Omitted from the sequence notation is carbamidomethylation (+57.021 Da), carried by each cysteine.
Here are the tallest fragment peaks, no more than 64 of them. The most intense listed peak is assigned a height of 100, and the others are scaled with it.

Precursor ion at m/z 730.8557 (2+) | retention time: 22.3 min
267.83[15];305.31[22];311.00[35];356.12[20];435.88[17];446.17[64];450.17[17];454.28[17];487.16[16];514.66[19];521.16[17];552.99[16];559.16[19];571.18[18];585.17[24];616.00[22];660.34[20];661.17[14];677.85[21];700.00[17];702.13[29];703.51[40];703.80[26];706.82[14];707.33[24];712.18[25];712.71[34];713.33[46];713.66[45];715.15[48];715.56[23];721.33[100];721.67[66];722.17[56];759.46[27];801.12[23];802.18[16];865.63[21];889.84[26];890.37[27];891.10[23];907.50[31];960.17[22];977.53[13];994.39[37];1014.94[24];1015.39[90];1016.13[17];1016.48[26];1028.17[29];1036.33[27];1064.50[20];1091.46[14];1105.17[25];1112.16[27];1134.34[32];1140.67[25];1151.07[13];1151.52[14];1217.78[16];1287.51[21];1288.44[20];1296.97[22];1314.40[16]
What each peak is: b4 = 446.17, b5 = 559.16, y5 = 571.18, b6 = 660.34, y6 = 702.13, precursor-H2O 2+ = 721.67, b7 = 759.46, y7 = 801.12, b8 = 890.37, b9 = 977.53, y9 = 1015.39, b10 = 1064.50, b11 = 1151.52, b12 = 1314.40
First choice: SRSDITVMSSSYK (very strong, 99%)
Mods: none | Precursor error: -0.6 ppm | Matched intensity: 25% | Bond coverage: 9 of 12 | Stretches of unproven order: S1-D4

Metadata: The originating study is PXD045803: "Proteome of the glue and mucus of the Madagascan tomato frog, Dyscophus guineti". The biological material was derived from Dyscophus guineti. Conditions of this sample: time: adult. Proteolytic enzyme: trypsin. Data acquired on Q Exactive. Fragment masses are of low resolution, good to about 0.5 m/z.